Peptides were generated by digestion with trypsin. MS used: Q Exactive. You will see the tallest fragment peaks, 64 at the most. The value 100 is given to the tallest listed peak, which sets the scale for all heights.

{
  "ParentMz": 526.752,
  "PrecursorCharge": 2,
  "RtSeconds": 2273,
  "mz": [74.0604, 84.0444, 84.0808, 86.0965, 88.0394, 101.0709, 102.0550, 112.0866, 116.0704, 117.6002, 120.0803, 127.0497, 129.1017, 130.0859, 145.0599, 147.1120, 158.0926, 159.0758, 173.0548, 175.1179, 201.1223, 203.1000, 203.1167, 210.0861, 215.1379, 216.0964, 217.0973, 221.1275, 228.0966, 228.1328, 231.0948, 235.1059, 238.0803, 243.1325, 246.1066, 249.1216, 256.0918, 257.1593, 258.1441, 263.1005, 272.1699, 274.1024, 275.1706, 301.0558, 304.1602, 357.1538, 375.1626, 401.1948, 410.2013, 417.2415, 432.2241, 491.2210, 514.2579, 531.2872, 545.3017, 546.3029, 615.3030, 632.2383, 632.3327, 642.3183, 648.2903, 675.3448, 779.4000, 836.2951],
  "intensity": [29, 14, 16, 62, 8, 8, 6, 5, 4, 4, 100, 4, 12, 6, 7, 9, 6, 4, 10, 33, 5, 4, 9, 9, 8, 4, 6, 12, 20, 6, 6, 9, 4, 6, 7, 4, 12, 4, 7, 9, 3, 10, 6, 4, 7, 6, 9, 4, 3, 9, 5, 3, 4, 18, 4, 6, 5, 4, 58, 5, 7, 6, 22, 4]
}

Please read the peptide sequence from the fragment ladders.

A neutral mass of 1051.489 Da follows from the precursor at m/z 526.752 with charge 2+.

y ladder as read from the C-terminus, with water plus a proton (19.018) as the base:
y1 175.1179: +156.1001 = R
y2 304.1602: +129.0423 = E
y3 417.2415: +113.0813 = L/I
y4 531.2872: +114.0457 = N
y5 632.3327: +101.0455 = T
y6 779.4000: +147.0673 = F
Interval from the last y ion to the full peptide (MH+): 273.10 = a gap (could be S + W, in either order)

Beginning at a proton (1.007), read the b ions from the N-terminus:
b2 173.0548: +172.0475 = a gap (could be D + G, in either order)
b3 274.1024: +101.0476 = T

These singly charged ions give only part of the sequence: <gap 172.0475>TFTNLER. Each L may be isoleucine.

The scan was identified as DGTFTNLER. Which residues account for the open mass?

DG accounts for the 172.0475 gap (calc. 172.048).
Total: 1051.493 Da calculated, 1051.489 Da from the precursor.

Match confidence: firm
Fragment assignments: 175.1179 -> y1 +R; 304.1602 -> y2 +E; 417.2415 -> y3 +L; 531.2872 -> y4 +N; 632.3327 -> y5 +T; 779.4000 -> y6 +F; 173.0548 -> b2 +DG; 274.1024 -> b3 +T; 158.0926 -> y1-NH3; 514.2579 -> y4-NH3; 615.3030 -> y5-NH3; 256.0918 -> b3-H2O; 88.0394 -> a1; 145.0599 -> a2; 246.1066 -> a3; 159.0758 -> internal GT; 215.1379 -> internal LE-CO; 216.0964 -> internal TN; 221.1275 -> internal TF-CO; 228.1328 -> internal NL; 243.1325 -> internal LE; 249.1216 -> internal TF; 74.0604 -> immonium T; 84.0444 -> immonium E-H2O; 86.0965 -> immonium L/I; 102.0550 -> immonium E; 112.0866 -> immonium R-NH3; 120.0803 -> immonium F